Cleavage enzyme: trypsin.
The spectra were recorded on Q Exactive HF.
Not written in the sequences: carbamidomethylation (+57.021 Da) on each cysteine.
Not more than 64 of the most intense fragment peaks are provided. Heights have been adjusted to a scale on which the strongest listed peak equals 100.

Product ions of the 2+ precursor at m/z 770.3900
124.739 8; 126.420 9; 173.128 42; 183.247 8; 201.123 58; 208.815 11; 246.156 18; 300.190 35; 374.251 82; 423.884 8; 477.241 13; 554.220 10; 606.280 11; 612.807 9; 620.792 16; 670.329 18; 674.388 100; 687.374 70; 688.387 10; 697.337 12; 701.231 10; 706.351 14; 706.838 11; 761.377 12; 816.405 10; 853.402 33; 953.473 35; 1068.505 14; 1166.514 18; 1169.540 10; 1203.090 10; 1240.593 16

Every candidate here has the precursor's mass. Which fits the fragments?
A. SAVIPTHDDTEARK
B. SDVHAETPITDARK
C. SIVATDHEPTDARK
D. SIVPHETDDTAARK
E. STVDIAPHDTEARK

SIVATDHEPTDARK, option C. b and y ions matched to peaks: 4 for A, 3 for B, 15 for C, 8 for D and 5 for E.

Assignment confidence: high
Identified fragments: [(374.251, "y3"), (687.374, "y6"), (201.123, "b2"), (173.128, "a2"), (953.473, "y8"), (300.190, "b3"), (853.402, "b8"), (670.329, "y12(2+)"), (1166.514, "b11"), (1240.593, "y11"), (620.792, "y11(2+)"), (706.351, "b7-18"), (1068.505, "y9"), (477.241, "y8(2+)"), (761.377, "p-18(2+)"), (697.337, "b13(2+)"), (1169.540, "y10"), (816.405, "y7")]